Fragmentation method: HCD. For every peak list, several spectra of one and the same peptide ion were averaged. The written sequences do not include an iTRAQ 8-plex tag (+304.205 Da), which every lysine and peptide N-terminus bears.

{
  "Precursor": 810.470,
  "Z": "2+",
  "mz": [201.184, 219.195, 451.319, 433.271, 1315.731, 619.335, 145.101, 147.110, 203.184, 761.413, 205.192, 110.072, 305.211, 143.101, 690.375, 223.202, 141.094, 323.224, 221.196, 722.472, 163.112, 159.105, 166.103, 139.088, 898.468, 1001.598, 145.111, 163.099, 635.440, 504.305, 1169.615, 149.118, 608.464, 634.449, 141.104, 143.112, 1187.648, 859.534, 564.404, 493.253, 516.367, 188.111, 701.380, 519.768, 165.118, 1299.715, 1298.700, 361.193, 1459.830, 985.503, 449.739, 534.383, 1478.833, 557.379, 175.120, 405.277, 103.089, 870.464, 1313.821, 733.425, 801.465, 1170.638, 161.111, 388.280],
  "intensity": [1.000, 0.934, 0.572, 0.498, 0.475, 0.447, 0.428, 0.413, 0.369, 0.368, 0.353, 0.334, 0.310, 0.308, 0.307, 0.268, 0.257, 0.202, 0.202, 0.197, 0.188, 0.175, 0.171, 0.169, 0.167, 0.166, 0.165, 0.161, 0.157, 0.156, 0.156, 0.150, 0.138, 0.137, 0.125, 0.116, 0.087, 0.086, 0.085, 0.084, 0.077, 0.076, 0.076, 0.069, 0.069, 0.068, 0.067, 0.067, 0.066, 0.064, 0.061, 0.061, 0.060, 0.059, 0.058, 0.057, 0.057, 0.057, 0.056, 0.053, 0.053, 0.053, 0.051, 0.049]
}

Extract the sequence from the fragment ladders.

With m/z 810.470 and charge 2+, the precursor has a neutral mass of 1618.925 Da.

The y series goes from the C-terminus, and its starting value is water plus a proton (19.018):
y1 451.319: +432.301 = K(+304.21)
y2 564.404: +113.085 = L/I
y3 635.440: +71.036 = A
y4 722.472: +87.032 = S
y5 859.534: +137.062 = H
y7 1001.598: +142.064 = a mass that would fit A + A
How far from the last y ion to MH+? 618.33 = possibly Q + W, after taking off the terminal +304.21 (order not shown)

b ions in order from the N-terminus, measured from a proton (1.007):
b1 433.271: +432.264 = Q with the terminal +304.21
b2 504.305: +71.034 = A
b3 619.335: +115.030 = D
b4 690.375: +71.040 = A
b5 761.413: +71.038 = A
b6 898.468: +137.055 = H
b7 985.503: +87.035 = S
b9 1169.615: +184.112 = possibly A + L/I (order not shown)
Delta (MH+ - H2O - last b): 432.31 = K(+304.21)

Peptide matched to the spectrum: QADAAHSALK, computed mass 1618.925 Da. Note that the steps do not separate L from I.

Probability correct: 0.99
Fragment assignments: y1+ +K (451.319), y2+ +L (564.404), y3+ +A (635.440), y4+ +S (722.472), y5+ +H (859.534), y7+ +AA (1001.598), b1+ +Q (433.271), b2+ +A (504.305), b3+ +D (619.335), b4+ +A (690.375), b5+ +A (761.413), b6+ +H (898.468), b6++ (449.739), b7+ +S (985.503), b7++ (493.253), b9+ +AL (1169.615), y9-NH3+ (1170.638), b8-H2O++ (519.768), a1+ (405.277), a5+ (733.425), a6+ (870.464), precursor-H2O++ (801.465), imm. H (110.072), intact tag (305.211)